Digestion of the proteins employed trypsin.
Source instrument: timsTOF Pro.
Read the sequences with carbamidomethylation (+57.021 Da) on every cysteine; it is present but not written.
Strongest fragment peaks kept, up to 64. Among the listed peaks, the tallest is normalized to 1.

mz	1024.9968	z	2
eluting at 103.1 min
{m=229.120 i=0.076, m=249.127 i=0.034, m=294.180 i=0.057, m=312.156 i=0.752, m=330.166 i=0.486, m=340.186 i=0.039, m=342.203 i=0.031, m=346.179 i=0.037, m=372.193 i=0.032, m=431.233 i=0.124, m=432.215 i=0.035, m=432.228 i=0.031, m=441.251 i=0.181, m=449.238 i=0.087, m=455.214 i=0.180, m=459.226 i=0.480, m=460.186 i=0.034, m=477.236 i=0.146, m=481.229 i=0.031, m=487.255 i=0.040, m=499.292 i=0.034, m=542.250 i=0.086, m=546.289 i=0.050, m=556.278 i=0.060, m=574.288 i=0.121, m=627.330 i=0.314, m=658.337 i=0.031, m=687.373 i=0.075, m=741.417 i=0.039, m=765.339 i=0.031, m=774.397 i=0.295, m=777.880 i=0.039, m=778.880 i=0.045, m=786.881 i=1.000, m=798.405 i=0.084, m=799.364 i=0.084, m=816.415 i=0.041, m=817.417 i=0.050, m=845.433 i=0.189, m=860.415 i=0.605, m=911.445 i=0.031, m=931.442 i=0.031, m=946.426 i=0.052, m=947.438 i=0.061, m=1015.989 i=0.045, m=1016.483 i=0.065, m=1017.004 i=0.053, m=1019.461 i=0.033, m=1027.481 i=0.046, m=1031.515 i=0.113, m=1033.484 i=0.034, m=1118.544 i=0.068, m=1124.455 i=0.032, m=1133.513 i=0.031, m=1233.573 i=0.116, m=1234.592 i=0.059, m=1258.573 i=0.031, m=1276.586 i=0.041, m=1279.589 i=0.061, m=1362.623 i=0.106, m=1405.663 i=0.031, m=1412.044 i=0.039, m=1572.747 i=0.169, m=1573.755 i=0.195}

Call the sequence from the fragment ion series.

Precursor m/z = 1024.9968, charge = 2+, neutral mass = 2047.979 Da.

y fragments, read from the C-terminus, starting with one water and one proton (19.018):
y2 294.180: +275.162 = tentatively F + K, order unknown
y3 441.251: +147.071 = F
y4 627.330: +186.079 = W
y5 774.397: +147.067 = F
y6 845.433: +71.036 = A
y7 1031.515: +186.082 = W
y8 1118.544: +87.029 = S
y9 1233.573: +115.029 = D
y10 1362.623: +129.050 = E
y12 1572.747: +210.124 = tentatively L/I + P, order unknown
Subtract the last y ion from the whole peptide (MH+): 476.24 = a stretch that the mass alone does not identify

From the N-terminus, the b series, with one proton (1.007) as its origin:
b2 229.120: +228.113 = tentatively D + L/I, or E + V, or M + P, order unknown
b3 330.166: +101.046 = T
b4 477.236: +147.070 = F
b5 574.288: +97.052 = P
b6 687.373: +113.085 = L/I
b7 816.415: +129.042 = E
b8 931.442: +115.027 = D

These steps get as far as {228.113}TFPLEDSWAFWF{275.162}, leaving the gaps open. Mass does not tell L from I, so L stands for either.

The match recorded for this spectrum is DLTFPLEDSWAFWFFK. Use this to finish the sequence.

DL accounts for the 228.113 gap (calc. 228.111).
FK accounts for the 275.162 gap (calc. 275.163).
Peptide mass: 2047.972 Da (calculated).

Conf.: confident
Interpreted peaks: 229.120 [b2]; 294.180 [y2]; 312.156 [b3-H2O]; 330.166 [b3]; 340.186 [int PLE]; 346.179 [int TFP]; 441.251 [y3]; 449.238 [a4]; 455.214 [int PLED]; 459.226 [b4-H2O]; 460.186 [int DSWA]; 477.236 [b4]; 487.255 [int FPLE]; 542.250 [int PLEDS]; 546.289 [a5]; 556.278 [b5-H2O]; 574.288 [b5]; 627.330 [y4]; 687.373 [b6]; 774.397 [y5]; 777.880 [y12-H2O^2]; 786.881 [y12^2]; 798.405 [b7-H2O]; 816.415 [b7]; 845.433 [y6]; 860.415 [y13^2]; 931.442 [b8]; 1015.989 [precursor-H2O^2]; 1016.483 [precursor-NH3^2]; 1031.515 [y7]; 1118.544 [y8]; 1233.573 [y9]; 1362.623 [y10]; 1572.747 [y12]; 1573.755 [y12 M+1]